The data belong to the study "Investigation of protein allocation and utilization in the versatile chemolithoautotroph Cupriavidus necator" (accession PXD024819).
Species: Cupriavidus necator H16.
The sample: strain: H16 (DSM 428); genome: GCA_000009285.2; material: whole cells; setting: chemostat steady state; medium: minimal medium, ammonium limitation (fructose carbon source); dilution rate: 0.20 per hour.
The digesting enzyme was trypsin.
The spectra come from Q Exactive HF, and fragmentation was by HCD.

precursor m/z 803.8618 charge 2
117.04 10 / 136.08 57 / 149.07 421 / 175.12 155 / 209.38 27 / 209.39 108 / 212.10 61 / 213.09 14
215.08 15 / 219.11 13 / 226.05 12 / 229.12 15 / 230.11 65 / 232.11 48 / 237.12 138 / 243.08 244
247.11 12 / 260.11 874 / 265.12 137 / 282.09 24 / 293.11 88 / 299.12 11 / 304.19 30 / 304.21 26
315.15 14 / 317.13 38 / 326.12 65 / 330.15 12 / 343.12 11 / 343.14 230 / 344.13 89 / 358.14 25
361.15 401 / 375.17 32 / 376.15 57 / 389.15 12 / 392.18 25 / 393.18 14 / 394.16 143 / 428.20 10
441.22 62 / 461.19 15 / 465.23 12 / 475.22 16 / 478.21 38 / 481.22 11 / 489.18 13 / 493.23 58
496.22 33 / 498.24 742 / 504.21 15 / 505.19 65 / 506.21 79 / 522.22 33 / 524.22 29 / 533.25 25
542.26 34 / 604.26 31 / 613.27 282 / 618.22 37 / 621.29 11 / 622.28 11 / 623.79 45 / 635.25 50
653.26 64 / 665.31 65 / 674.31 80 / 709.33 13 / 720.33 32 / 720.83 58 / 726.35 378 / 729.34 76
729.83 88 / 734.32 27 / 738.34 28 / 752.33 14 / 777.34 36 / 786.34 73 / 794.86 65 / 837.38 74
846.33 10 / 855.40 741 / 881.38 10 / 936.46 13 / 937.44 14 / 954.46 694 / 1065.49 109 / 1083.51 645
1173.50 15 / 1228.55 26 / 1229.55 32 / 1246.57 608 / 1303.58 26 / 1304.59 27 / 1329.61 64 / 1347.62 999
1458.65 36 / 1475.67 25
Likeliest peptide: MQTYEVELDGHER
Posterior probability: 0.99
Calculated mass: 1605.7093 Da | Error: -0.2 ppm | Intensity explained: 87% | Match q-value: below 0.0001 | From protein: Succinate dehydrogenase iron-sulfur subunit (sdhB, Q0K8G0) | Position in protein: 20-32 | Organism: Cupriavidus necator | Neutral mass: 1605.709 Da | Residues the ladder does not order: H11-E12
Peak annotations: [(1347.62, "y11"), (260.11, "b2"), (498.24, "y4"), (855.40, "y7"), (954.46, "y8"), (1083.51, "y9"), (1246.57, "y10"), (361.15, "b3"), (726.35, "y6"), (613.27, "y5"), (243.08, "b2-NH3"), (343.14, "b3-H2O"), (175.12, "y1"), (394.16, "internal-TYE"), (237.12, "internal-TY-CO"), (265.12, "internal-TY"), (1065.49, "y9-H2O"), (344.13, "b3-NH3"), (729.83, "y12-NH3(2+)"), (293.11, "internal-YE"), (674.31, "y11(2+)"), (506.21, "b4-H2O"), (729.34, "y12-H2O(2+)"), (837.38, "y7-H2O"), (665.31, "y11-H2O(2+)"), (794.86, "p-H2O(2+)"), (230.11, "internal-QT"), (653.26, "b5"), (1329.61, "y11-H2O"), (441.22, "y3"), (212.10, "internal-QT-H2O"), (493.23, "internal-TYEV"), (376.15, "internal-TYE-H2O"), (136.08, "imm(Y)"), (635.25, "b5-H2O"), (232.11, "a2"), (623.79, "y10(2+)"), (1458.65, "y12-NH3"), (542.26, "y9(2+)"), (522.22, "internal-QTYE"), (496.22, "a4"), (1229.55, "y10-NH3"), (375.17, "internal-QTY-H2O"), (524.22, "b4"), (738.34, "y12(2+)"), (734.32, "b6-H2O"), (1228.55, "y10-H2O"), (533.25, "y9-H2O(2+)"), (1475.67, "y12"), (392.18, "internal-YEV"), (229.12, "internal-EV"), (937.44, "y8-NH3"), (752.33, "b6"), (393.18, "internal-QTY"), (936.46, "y8-H2O"), (709.33, "y6-NH3"), (247.11, "internal-TY-H2O"), (481.22, "y4-NH3"), (881.38, "b7"), (428.20, "y7(2+)")]